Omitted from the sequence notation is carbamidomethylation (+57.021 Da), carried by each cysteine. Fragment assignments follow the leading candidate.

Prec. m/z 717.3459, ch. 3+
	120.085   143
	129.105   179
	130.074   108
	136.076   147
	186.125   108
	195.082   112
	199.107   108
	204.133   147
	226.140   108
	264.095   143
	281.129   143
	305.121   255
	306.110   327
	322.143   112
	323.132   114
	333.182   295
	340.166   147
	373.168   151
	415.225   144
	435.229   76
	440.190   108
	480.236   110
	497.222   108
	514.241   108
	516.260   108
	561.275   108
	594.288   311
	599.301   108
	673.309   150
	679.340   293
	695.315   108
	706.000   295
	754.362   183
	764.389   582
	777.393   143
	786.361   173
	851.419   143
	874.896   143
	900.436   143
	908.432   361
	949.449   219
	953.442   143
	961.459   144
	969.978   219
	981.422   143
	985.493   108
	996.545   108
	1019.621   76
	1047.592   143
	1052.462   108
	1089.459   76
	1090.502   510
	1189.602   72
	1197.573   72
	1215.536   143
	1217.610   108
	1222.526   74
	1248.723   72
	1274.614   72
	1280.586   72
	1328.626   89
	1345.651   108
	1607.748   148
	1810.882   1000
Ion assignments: 1810.88 (y17), 764.39 (y7), 908.43 (y9), 594.29 (y5), 333.18 (y3), 969.98 (y18++), 754.36 (y14++), 204.13 (y2), 340.17 (b3), 961.46 (y18-NH3++), 851.42 (y8), 900.44 (b17-H2O++), 323.13 (b3-NH3), 186.13 (y2-H2O)
Leading candidate: NPQGFVREEANGSGINFEGK
Confidence in the match: 90%
Runners-up: none close
Modified residues: none | Molecular formula: C92H140N28O32 | Mass error: -1.4 ppm | Measured neutral mass: 2149.016 Da | Order not shown by the fragments: N1-P2, G4-V6, R7-N11, G14-I15, N16-F17, G19-K20

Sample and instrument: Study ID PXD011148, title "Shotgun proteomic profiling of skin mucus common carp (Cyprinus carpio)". Taxon: Cyprinus carpio. Sample details: material: skin mucus; treatment: Ichthyophthirius multifiliis exposure by cohabitation; time: 9 days post-exposure; group: exposed 9 days. Protein cleavage by trypsin. Spectrometer: TripleTOF 5600.